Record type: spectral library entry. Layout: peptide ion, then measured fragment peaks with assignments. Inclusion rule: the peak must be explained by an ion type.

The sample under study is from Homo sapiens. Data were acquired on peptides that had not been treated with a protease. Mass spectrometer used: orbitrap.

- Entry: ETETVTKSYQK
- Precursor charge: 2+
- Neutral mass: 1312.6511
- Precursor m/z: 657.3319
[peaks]
{101.072, 7.7} imm. Q
{102.055, 24.0} a1
{129.102, 33.3} y1-H2O
{130.086, 14.4} y1-NH3
{136.075, 8.4} imm. Y
{147.113, 26.9} y1
{203.102, 23.0} a2
{213.087, 47.8} b2-H2O
{230.150, 8.4} TK internal
{231.097, 24.8} b2
{258.145, 12.3} y2-NH3
{275.172, 9.9} y2
{342.129, 20.4} b3-H2O
{438.235, 7.4} y3
{443.177, 28.4} b4-H2O
{461.185, 6.2} b4
{525.268, 38.7} y4
{643.294, 6.5} b6-H2O
{653.362, 26.9} y5
{737.390, 10.9} y6-NH3
{754.408, 100.0} y6
{853.477, 43.3} y7
{858.422, 8.7} b8-H2O
{954.520, 72.5} y8
{1065.551, 21.3} y9-H2O
{1083.568, 52.7} y9
{1184.624, 21.3} y10
{1313.654, 81.0} parent
Estimated confidence: high

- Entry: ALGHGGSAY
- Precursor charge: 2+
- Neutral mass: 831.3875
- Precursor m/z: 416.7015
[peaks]
{60.045, 4.7} imm. S
{86.097, 22.3} imm. L/I
{110.072, 9.5} imm. H
{136.076, 100.0} imm. Y
{157.133, 19.3} a2
{182.081, 98.8} y1
{185.128, 2.2} b2
{195.087, 7.3} GH internal
{252.107, 3.4} GHG internal
{351.216, 6.2} a4
{379.208, 8.9} b4
{436.231, 4.0} b5
{493.251, 6.0} b6
{552.288, 5.4} a7
{562.271, 24.1} b7-H2O
{580.282, 21.6} b7
{623.325, 9.7} a8
{633.307, 23.6} b8-H2O
{648.267, 6.2} y7
{651.319, 19.2} b8
Estimated confidence: high